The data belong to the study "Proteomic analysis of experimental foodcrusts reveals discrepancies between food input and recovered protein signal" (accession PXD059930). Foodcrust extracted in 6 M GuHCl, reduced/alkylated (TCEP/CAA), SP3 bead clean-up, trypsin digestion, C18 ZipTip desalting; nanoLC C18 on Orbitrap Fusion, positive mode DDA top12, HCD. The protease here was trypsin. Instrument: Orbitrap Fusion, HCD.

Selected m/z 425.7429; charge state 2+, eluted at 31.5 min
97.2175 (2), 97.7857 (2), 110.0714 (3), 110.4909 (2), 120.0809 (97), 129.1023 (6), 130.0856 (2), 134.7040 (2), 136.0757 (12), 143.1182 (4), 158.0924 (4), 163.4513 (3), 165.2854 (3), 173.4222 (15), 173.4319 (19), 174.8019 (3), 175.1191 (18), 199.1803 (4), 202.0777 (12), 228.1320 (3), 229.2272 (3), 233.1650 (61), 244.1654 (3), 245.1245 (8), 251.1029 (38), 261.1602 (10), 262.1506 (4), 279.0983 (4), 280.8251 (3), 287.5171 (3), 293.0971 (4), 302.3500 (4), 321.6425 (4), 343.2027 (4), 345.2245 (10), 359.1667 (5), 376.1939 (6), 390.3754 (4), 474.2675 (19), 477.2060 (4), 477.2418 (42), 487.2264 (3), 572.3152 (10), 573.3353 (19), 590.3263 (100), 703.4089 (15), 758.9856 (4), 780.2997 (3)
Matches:
#1 FLLTNSR (doubtful)
#2 FILTNSR (doubtful)
#3 FLITNSR (doubtful)
These differ only by I and L, which have the same mass.
Peak identities, assuming the first: imm F (120.0809) | y1-NH3 (158.0924) | y1 (175.1191) | a2 (233.1650) | y2-NH3 (245.1245) | b2 (261.1602) | y2 (262.1506) | y6-H2O 2+ (343.2027) | y3-NH3 (359.1667) | y3 (376.1939) | y4 (477.2418) | y5 (590.3263) | y6 (703.4089)